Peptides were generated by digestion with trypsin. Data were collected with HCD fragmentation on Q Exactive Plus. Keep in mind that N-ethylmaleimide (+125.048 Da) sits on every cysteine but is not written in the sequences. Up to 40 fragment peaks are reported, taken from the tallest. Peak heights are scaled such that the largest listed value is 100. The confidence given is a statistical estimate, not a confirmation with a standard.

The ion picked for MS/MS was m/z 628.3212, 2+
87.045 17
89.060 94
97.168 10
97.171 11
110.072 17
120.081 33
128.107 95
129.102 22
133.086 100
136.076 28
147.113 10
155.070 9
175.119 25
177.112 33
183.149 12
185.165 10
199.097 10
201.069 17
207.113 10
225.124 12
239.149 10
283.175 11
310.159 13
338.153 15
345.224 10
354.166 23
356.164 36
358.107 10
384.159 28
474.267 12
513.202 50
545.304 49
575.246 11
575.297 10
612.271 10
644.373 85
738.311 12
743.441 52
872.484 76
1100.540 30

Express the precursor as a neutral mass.
Result 1254.628 Da; calc: (m/z − 1.00728) × 2.

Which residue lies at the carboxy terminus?
It is arginine (R).

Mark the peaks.
175.119	y1
345.224	y3
474.267	y4
545.304	y5
644.373	y6
743.441	y7
872.484	y8
1100.540	y9
384.159	b2
513.202	b3
612.271	b4
128.107	a1
356.164	a2
358.107	internal CE

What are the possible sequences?
(+42.01)-ICEVVAEVAR [very likely, 90%]